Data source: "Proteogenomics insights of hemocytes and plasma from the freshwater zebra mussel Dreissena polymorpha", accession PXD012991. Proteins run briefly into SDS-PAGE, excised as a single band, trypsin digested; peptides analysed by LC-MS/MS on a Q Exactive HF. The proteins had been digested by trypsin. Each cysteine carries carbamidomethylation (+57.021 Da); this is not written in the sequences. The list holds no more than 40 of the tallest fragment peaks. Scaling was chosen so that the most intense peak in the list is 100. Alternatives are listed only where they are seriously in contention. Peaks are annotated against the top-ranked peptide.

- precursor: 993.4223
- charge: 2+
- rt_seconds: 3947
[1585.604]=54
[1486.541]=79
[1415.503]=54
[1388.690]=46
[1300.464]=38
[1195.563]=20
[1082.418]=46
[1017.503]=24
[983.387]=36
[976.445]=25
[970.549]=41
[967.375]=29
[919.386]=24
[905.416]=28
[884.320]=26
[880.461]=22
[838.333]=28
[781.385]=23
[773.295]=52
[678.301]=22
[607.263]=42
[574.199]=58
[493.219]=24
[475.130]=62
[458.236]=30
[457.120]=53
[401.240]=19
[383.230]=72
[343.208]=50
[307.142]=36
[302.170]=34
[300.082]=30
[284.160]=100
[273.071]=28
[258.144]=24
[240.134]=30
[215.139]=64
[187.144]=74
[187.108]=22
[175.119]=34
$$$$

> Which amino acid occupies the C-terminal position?
Residue: lysine (K).

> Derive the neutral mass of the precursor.
1984.830 Da, found by subtracting 1.00728 from the m/z and multiplying the difference by 2.

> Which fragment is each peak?
| m/z | ion |
|---|---|
| 307.142 | y2 +CK |
| 493.219 | y3 +W |
| 607.263 | y4 +N |
| 678.301 | y5 +A |
| 838.333 | y6 +C |
| 967.375 | y7 +E |
| 1300.464 | y10 +SMD |
| 1415.503 | y11 +D |
| 1486.541 | y12 +A |
| 1585.604 | y13 +V |
| 215.139 | b2 +TL |
| 302.170 | b3 +S |
| 401.240 | b4 +V |
| 284.160 | b3-H2O |
| 383.230 | b4-H2O |
| 187.144 | a2 |
| 187.108 | int SV |

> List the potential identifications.
TLSVVADSMDECANWCK
ID confidence: secure
Lower-ranked matches: none in contention

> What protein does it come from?
PH domain-containing protein (DPMN_174406, A0A9D4E4K2), residues 45 to 61 (other genes whose proteins hold it: 1).

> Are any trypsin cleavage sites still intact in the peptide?
Zero.

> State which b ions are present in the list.
b2, b3 and b4.

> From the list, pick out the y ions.
y2, y3, y4, y5, y6, y7, y10, y11, y12 and y13.